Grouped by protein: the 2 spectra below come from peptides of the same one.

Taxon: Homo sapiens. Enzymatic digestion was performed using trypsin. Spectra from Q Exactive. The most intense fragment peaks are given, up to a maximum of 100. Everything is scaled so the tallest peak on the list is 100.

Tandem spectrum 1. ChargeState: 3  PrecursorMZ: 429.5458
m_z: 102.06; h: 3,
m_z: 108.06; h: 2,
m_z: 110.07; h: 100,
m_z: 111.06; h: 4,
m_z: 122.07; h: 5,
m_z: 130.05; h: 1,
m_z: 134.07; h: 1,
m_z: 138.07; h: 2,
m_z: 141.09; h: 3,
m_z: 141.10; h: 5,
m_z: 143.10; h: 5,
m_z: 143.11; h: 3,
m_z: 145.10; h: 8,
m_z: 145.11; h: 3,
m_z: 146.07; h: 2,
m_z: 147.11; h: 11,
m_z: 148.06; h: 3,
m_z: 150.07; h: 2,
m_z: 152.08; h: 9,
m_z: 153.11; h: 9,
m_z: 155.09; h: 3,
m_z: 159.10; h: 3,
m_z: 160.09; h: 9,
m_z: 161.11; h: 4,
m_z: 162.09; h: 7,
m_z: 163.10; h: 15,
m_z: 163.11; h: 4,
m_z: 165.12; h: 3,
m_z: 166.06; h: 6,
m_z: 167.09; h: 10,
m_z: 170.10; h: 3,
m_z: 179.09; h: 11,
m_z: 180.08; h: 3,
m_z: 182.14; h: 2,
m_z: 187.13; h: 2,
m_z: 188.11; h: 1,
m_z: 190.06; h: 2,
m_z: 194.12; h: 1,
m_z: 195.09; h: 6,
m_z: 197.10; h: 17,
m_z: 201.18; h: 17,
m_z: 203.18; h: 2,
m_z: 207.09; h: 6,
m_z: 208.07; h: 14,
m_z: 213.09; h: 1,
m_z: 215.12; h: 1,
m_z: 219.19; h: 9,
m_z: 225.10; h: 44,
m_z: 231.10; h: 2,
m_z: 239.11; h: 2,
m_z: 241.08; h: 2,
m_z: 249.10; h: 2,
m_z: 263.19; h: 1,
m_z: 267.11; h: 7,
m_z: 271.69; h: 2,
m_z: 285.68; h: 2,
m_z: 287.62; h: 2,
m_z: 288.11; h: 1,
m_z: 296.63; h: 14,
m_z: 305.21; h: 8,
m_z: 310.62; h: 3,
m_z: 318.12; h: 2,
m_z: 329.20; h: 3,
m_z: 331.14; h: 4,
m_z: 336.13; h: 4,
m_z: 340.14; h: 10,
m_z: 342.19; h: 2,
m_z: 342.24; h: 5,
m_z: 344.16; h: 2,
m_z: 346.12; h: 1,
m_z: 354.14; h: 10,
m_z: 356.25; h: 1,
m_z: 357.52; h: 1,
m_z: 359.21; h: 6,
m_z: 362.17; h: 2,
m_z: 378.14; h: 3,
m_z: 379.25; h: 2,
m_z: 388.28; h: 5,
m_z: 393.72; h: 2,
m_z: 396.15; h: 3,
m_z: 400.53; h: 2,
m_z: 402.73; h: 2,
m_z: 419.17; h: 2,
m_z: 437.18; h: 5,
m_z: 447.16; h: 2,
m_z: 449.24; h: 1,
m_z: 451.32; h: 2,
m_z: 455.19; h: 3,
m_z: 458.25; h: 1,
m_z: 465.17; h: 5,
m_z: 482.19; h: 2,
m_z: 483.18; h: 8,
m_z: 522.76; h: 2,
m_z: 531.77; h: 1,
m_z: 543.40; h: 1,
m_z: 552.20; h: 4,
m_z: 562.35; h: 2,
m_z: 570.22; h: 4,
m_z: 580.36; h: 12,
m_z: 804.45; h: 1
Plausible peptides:
  SHEESHK[iTRAQ8plex]E [near certain]
Fragment assignments:
148.06 → y(1)
580.36 → y(2)
359.21 → y(3)(2+)
804.45 → y(4)
402.73 → y(4)(2+)
531.77 → y(6)(2+)
400.53 → y(7)(3+)
225.10 → b(2)
354.14 → b(3)
483.18 → b(4)
570.22 → b(5)
130.05 → y(1)-H2O
562.35 → y(2)-H2O
393.72 → y(4)-H2O(2+)
458.25 → y(5)-H2O(2+)
522.76 → y(6)-H2O(2+)
207.09 → b(2)-H2O
336.13 → b(3)-H2O
465.17 → b(4)-H2O
552.20 → b(5)-H2O
197.10 → a(2)
455.19 → a(4)
239.11 → HE-CO internal
249.10 → HE-H2O internal
267.11 → HE internal
346.12 → EES internal
378.14 → HEE-H2O internal
396.15 → HEE internal
102.06 → Imm-E
110.07 → Imm-H
305.21 → intact tag

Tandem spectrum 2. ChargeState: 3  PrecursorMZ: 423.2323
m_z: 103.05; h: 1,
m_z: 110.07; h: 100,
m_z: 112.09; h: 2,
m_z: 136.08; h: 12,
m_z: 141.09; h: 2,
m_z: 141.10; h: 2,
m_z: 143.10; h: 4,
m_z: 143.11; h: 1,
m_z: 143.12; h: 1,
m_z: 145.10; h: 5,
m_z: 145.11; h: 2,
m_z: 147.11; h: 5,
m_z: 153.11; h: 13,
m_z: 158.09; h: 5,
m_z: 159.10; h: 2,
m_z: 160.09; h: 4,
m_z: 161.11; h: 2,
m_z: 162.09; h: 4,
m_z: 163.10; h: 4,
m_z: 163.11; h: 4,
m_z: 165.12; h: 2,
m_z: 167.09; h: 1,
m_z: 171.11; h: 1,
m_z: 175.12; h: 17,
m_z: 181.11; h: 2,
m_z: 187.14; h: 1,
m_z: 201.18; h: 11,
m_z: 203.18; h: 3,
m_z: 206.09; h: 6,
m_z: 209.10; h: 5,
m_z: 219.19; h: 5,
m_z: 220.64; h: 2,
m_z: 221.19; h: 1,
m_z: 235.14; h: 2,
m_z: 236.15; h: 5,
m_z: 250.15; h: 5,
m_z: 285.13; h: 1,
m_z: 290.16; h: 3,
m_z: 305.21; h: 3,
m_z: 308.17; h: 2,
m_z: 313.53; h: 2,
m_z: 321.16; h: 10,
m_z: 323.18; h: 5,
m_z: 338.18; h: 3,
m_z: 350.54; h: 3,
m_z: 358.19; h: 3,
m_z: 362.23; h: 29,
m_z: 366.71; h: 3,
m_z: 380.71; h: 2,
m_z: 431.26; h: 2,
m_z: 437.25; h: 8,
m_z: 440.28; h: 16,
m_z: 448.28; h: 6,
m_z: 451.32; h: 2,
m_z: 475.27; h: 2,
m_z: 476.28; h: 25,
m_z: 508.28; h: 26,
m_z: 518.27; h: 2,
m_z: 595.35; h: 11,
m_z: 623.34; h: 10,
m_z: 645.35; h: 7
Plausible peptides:
  [iTRAQ8plex]-GNFHAVYR [near certain]
Fragment assignments:
175.12 → y(1)
338.18 → y(2)
437.25 → y(3)
508.28 → y(4)
645.35 → y(5)
323.18 → y(5)(2+)
362.23 → b(1)
476.28 → b(2)
623.34 → b(3)
380.71 → b(4)(2+)
158.09 → y(1)-NH3
321.16 → y(2)-NH3
448.28 → a(2)
595.35 → a(3)
143.12 → AV-CO internal
171.11 → AV internal
181.11 → HA-CO internal
209.10 → HA internal
285.13 → FH internal
308.17 → HAV internal
110.07 → Imm-H
112.09 → Imm-R-NH3
136.08 → Imm-Y
305.21 → intact tag

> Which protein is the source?
Protein S100-A8 (S100A8, P05109).

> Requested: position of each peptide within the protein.
GNFHAVYR (24-31), SHEESHKE (86-93).

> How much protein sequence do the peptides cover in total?
Coverage = 16/93 residues = 17%.